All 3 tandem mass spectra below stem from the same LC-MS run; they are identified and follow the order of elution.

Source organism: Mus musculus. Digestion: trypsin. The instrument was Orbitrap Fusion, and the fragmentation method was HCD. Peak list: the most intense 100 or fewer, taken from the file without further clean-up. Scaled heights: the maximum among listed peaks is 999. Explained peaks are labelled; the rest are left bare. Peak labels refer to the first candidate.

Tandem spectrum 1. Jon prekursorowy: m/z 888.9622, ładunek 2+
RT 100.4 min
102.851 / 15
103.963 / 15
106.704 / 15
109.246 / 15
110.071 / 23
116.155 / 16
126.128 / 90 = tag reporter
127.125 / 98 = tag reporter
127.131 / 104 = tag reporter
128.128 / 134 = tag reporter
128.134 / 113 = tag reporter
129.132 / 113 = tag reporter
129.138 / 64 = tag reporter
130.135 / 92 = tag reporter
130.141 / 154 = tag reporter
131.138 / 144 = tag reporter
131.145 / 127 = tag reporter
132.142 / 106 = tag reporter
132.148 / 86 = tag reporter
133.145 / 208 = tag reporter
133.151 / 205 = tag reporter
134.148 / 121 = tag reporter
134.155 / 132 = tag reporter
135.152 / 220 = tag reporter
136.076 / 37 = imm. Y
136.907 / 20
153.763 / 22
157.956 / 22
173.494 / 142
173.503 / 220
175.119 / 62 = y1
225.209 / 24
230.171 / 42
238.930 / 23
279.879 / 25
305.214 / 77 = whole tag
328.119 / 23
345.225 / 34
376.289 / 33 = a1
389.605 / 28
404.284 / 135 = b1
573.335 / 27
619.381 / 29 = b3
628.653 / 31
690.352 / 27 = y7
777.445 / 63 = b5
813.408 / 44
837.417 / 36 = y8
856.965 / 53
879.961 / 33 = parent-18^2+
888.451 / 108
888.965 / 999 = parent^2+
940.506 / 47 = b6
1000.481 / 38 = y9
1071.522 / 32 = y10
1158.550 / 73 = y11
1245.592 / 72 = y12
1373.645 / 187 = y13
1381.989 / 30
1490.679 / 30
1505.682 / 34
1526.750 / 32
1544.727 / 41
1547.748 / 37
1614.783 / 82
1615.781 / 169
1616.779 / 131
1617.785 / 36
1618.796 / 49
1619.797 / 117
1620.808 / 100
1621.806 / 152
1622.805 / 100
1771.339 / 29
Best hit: [TMTpro]-VQSSAYFSGGQVSR
Reliability: high, 99%
Alternatives: n/a
Calculated monoisotopic mass: 1775.9127 Da
Precursor mass error: -1.6 ppm
Share of listed intensity explained: 67%
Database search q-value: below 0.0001
Residues the ladder does not order: S8-S13

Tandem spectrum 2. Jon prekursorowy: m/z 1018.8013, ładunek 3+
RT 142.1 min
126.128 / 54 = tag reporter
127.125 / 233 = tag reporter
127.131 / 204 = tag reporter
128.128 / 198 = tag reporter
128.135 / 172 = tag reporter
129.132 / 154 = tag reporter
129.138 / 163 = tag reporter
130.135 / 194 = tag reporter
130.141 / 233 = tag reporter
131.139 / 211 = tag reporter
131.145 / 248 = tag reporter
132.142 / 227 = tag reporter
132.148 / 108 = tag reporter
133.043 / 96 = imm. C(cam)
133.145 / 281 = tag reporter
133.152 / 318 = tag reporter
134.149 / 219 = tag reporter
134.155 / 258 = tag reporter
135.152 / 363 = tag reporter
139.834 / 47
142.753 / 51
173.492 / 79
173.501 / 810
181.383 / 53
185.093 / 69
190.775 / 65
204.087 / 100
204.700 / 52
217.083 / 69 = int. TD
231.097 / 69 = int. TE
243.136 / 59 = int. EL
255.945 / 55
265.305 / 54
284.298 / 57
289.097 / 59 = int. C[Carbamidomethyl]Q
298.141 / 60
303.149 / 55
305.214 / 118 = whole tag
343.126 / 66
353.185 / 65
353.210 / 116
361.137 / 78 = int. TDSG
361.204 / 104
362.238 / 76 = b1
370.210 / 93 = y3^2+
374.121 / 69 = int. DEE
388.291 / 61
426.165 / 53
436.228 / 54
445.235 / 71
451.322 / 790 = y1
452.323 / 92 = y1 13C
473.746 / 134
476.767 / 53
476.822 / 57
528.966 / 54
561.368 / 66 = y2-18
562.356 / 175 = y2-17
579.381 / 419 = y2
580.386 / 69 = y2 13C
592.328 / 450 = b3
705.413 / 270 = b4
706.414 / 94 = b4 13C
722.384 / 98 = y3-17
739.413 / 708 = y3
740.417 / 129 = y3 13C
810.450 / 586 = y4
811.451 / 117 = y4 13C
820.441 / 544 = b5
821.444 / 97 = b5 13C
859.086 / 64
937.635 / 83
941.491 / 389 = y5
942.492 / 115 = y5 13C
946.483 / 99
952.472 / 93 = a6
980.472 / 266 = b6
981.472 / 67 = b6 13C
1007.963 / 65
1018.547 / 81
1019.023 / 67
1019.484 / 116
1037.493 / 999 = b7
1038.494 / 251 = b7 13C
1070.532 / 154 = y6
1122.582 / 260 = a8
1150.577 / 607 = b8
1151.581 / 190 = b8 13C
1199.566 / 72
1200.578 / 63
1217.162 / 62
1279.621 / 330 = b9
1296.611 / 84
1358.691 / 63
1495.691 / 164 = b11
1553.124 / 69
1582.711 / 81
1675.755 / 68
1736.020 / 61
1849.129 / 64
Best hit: [TMTpro]-GTELDC[Carbamidomethyl]GIETDSGTDEEMAC[Carbamidomethyl]QK[TMTpro]
Reliability: high, 99%
Alternatives: n/a
Calculated monoisotopic mass: 3053.3761 Da
Precursor mass error: +2.0 ppm
Share of listed intensity explained: 78%
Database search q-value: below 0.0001
Residues the ladder does not order: T2-E3, T10-D11, S12-E16

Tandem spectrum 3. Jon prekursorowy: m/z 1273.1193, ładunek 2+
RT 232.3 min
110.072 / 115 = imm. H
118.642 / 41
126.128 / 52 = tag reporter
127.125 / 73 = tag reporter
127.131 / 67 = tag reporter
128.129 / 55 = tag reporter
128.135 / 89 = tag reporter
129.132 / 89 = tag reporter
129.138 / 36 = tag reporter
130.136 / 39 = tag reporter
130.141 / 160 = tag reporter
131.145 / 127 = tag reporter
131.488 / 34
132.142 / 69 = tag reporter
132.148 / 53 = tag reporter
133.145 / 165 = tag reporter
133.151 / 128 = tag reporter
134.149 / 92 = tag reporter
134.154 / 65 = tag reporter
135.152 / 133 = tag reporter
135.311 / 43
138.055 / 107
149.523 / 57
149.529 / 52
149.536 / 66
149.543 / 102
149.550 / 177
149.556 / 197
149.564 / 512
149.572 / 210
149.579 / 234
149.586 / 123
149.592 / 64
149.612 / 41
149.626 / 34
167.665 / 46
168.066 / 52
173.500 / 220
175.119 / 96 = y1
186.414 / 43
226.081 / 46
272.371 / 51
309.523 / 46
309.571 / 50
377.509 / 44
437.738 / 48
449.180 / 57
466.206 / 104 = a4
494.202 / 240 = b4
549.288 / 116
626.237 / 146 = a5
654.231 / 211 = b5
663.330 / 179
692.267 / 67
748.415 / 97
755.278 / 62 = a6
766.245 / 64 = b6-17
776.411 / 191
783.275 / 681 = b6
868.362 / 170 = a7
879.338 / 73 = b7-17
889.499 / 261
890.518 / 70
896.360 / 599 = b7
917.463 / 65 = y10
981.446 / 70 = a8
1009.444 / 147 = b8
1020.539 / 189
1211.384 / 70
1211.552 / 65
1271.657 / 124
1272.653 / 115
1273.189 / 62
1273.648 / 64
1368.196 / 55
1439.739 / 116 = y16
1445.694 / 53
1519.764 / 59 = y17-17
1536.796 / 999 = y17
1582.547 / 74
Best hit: [Acetyl]-AENHC[Carbamidomethyl]ELLPPAPSGLGAGLGGGLC[Carbamidomethyl]R
Reliability: fairly high, 90%
Alternatives: n/a
Calculated monoisotopic mass: 2544.2213 Da
Precursor mass error: +1.1 ppm
Share of listed intensity explained: 54%
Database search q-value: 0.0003
Residues the ladder does not order: A1-H4, P10-L15, G16-C24